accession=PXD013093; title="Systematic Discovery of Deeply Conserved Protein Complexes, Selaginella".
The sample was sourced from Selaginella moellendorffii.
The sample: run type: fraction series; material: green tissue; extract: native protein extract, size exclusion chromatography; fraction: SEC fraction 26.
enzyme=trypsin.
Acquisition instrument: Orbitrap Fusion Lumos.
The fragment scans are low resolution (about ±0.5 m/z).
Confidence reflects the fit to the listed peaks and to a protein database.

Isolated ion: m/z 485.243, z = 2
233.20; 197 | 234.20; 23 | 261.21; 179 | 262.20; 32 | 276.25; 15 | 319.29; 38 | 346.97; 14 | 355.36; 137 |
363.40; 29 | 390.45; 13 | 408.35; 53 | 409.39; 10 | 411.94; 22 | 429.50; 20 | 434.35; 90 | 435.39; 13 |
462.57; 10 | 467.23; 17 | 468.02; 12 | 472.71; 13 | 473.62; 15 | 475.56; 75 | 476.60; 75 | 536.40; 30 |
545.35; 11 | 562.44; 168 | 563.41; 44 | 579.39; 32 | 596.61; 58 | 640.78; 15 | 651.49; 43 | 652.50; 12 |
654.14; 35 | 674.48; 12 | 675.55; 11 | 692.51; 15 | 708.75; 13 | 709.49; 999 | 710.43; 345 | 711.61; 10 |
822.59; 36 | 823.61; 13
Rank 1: FLFQDGSR
How sure: very strong
PTMs: none
Molecular formula: C44H64N12O13
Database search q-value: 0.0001
Neutral mass: 968.471 Da
Explained peaks:
- y3+, 319.29
- y4+, 434.35
- y5+, 562.44
- y6+, 709.49
- y6++, 355.36
- y7+, 822.59
- y7++, 411.94
- b2+, 261.21
- b3+, 408.35
- b4+, 536.40
- b5+, 651.49
- a2+, 233.20
- p-H2O++, 476.60
- b3+ isotope, 409.39
- y4+ isotope, 435.39
- y5+ isotope, 563.41
- b5+ isotope, 652.50
- y6+ isotope, 710.43
- y7+ isotope, 823.61